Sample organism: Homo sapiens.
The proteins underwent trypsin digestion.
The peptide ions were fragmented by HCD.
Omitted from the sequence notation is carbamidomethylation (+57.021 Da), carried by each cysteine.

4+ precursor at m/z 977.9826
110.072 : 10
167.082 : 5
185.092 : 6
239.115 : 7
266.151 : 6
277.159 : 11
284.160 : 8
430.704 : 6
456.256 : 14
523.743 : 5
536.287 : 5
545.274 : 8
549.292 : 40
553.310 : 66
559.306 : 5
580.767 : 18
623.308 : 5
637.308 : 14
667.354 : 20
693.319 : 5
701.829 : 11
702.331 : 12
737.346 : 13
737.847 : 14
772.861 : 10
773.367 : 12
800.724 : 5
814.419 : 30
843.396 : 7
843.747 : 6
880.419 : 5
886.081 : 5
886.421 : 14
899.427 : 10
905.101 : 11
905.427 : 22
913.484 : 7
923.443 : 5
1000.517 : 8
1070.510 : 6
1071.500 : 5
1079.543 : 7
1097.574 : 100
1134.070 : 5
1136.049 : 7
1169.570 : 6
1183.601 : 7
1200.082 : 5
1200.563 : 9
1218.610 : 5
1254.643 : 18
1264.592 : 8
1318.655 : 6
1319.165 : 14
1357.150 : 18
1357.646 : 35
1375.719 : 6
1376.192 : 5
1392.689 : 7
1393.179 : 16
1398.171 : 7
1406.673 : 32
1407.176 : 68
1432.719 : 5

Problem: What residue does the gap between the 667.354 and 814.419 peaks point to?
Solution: The gap is 147.065, which matches phenylalanine (F), residue mass 147.068.

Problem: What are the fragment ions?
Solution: 456.256 = y(4), 553.310 = y(5) +P, 277.159 = y(5)(2+), 667.354 = y(6) +N, 814.419 = y(7) +F, 913.484 = y(8) +V, 1000.517 = y(9) +S, 1097.574 = y(10) +P, 549.292 = y(10)(2+), 1218.610 = y(22)(2+), 1318.655 = y(24)(2+) +EA, 239.115 = b(2) +HT, 430.704 = b(7)(2+), 523.743 = b(8)(2+) +W, 580.767 = b(9)(2+) +N, 637.308 = b(10)(2+) +I, 701.829 = b(11)(2+) +E, 737.346 = b(12)(2+) +A, 772.861 = b(13)(2+) +A, 886.421 = b(15)(2+) +VQ, 1200.082 = b(20)(2+), 886.081 = b(22)(3+) +QE, 1357.150 = b(23)(2+) +G, 905.101 = b(23)(3+), 1406.673 = b(24)(2+) +V, 536.287 = y(5)-NH3, 693.319 = b(11)-NH3(2+), 1398.171 = b(24)-NH3(2+), 167.082 = internal PS-H2O, 185.092 = internal PS, 266.151 = internal VPS-H2O, 284.160 = internal VPS, 545.274 = internal PSVFN, 110.072 = imm. H, 702.331 = b(11)(2+) iso1, 737.847 = b(12)(2+) iso1, 773.367 = b(13)(2+) iso1, 905.427 = b(23)(3+) iso1, 1319.165 = y(24)(2+) iso1, 1357.646 = b(23)(2+) iso1, 1407.176 = b(24)(2+) iso1

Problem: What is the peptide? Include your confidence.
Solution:
  HTLEQHNWNIEAAVQDRLNEQEGVPSVFNPPPSR: 0.99

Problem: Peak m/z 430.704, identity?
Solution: At m/z 430.704: b(7)(2+), corresponding to the first 7 residues (HTLEQHN), charge 2+.

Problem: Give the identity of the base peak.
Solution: The ion y(10) gives the peak at m/z 1097.574; it corresponds to the last 10 residues (PSVFNPPPSR), charge 1+.

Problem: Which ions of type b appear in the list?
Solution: b2, b7, b8, b9, b10, b11, b12, b13, b15, b20, b22, b23 and b24.